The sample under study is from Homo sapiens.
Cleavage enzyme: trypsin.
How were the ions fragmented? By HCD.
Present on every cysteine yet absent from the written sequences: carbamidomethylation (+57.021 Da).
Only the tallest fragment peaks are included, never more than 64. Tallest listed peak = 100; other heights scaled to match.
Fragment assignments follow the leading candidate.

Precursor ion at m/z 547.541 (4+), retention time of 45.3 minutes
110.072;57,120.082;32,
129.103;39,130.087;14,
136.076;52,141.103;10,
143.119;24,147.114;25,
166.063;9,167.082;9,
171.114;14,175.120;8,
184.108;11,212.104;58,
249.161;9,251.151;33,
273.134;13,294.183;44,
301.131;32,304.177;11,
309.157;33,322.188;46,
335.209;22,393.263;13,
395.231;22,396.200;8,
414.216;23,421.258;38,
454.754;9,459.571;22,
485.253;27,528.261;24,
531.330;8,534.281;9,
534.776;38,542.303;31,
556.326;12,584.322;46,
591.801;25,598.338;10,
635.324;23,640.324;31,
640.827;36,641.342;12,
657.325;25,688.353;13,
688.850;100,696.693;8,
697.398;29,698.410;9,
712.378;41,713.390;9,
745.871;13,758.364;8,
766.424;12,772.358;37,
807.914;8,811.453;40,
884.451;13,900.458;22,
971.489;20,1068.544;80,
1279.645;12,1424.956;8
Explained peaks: [(147.114, "y(1) +K"), (294.183, "y(2) +F"), (395.231, "y(3) +T"), (542.303, "y(4) +F"), (657.325, "y(5) +N(deam)"), (772.358, "y(6) +D"), (900.458, "y(7) +K"), (971.489, "y(8) +A"), (1068.544, "y(9) +P"), (534.776, "y(9)++"), (591.801, "y(10)++ +N"), (1279.645, "y(11) +P"), (640.324, "y(11)++"), (688.850, "y(12)++ +P"), (459.571, "y(12)+++"), (745.871, "y(13)++ +N"), (635.324, "y(16)+++ +HYI"), (696.693, "y(18)+++ +AI"), (171.114, "b(2) +VA"), (421.258, "b(4) +IH"), (584.322, "b(5) +Y"), (811.453, "b(7) +IN"), (454.754, "b(8)++ +P"), (129.103, "y(1)-H2O"), (130.087, "y(1)-NH3"), (143.119, "a(2)"), (393.263, "a(4)"), (556.326, "a(5)"), (184.108, "internal NP-CO"), (212.104, "internal NP"), (251.151, "internal IH"), (273.134, "internal HY-CO"), (301.131, "internal HY"), (309.157, "internal NPP"), (322.188, "internal AIH"), (414.216, "internal IHY"), (485.253, "internal AIHY"), (528.261, "internal HYIN"), (110.072, "immonium H"), (120.082, "immonium F"), (136.076, "immonium Y"), (640.827, "y(11)++ 13C")]
Best hit: VAIHYINPPNPAKDN(deam)FTFK
Probability: 0.99
Modified residues: deamidation on N15; Chemical formula: C103H151N25O28; Monoisotopic mass: 2186.1160 Da; Share of listed intensity explained: 83%; Bond coverage: 18 of 18; From protein: mRNA export factor RAE1 (RAE1, P78406); Organism: Homo sapiens; Residues whose order the peaks leave open: none